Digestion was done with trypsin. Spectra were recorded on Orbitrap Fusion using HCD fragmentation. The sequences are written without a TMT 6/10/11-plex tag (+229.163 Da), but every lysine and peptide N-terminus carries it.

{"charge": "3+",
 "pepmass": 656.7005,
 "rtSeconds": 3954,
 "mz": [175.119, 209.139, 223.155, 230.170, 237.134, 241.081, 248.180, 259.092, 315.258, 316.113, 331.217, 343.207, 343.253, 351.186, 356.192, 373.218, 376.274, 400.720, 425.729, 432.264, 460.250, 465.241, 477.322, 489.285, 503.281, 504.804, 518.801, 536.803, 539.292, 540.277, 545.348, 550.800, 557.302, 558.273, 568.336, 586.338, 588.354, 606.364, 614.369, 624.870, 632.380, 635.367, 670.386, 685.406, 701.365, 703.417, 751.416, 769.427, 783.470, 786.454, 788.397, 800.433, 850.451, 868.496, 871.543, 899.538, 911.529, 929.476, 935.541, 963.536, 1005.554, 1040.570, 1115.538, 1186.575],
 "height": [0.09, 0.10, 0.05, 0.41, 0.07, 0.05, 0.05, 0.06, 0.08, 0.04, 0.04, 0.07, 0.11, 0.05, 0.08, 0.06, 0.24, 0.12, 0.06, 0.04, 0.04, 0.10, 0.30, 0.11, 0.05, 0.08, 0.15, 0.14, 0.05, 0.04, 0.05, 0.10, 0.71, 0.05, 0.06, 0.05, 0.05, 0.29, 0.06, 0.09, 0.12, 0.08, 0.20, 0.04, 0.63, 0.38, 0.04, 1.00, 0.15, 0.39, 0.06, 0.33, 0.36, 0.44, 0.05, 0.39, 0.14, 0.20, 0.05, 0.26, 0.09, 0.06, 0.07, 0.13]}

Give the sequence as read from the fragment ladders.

The precursor at m/z 656.7005 with charge 3+ has a neutral mass of 1967.080 Da.

y ions, from the C-terminus, starting at water plus a proton (19.018):
y1 376.274: +357.256 = K(+229.16)
y2 477.322: +101.048 = T
y3 606.364: +129.042 = E
y4 769.427: +163.063 = Y
y5 868.496: +99.069 = V
y6 1005.554: +137.058 = H
Taking the last y ion from MH+ leaves 962.53 = an open gap

Take a proton (1.007) as the start and read the b series from the N-terminus:
b1 343.253: +342.246 = L/I with the terminal +229.16
b3 545.348: +202.095 = a gap that may be A + M, or C + V, or T + T (this step gives no order)
b4 632.380: +87.032 = S
b5 703.417: +71.037 = A
b6 850.451: +147.034 = M(+15.99)
b7 963.536: +113.085 = L/I

The steps fix L<202.095>SAM(+15.99)LHVYETK, where a mass stands for residues that they leave open. L is written for L/I.

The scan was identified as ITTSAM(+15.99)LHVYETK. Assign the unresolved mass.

202.095 Da is TT, whose residues add up to 202.095.
Total: 1967.080 Da calculated, 1967.080 Da from the precursor.

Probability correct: 99%
Peaks accounted for: 209.139 = int. HV-CO, 230.170 = tag ion, 237.134 = int. HV, 315.258 = a1, 343.253 = b1, 376.274 = y1, 477.322 = y2, 503.281 = y6++, 545.348 = b3, 550.800 = b8++, 588.354 = y3-H2O, 606.364 = y3, 614.369 = b4-H2O, 632.380 = b4, 635.367 = p-CH4SO+++, 685.406 = b5-H2O, 703.417 = b5, 751.416 = y4-H2O, 769.427 = y4, 786.454 = b6-CH4SO, 850.451 = b6, 868.496 = y5, 899.538 = b7-CH4SO, 935.541 = a7, 963.536 = b7, 1005.554 = y6
Probable second peptide in the scan: TTGPDVEEGALLPSPTR (3+), giving 175.119 = y1, 373.218 = y3, 432.264 = b2, 460.250 = y4, 489.285 = b3, 557.302 = y5, 586.338 = b4, 670.386 = y6, 701.365 = b5, 783.470 = y7, 800.433 = b6, 911.529 = y9, 929.476 = b7, 1040.570 = y10, 1115.538 = b9, 1186.575 = b10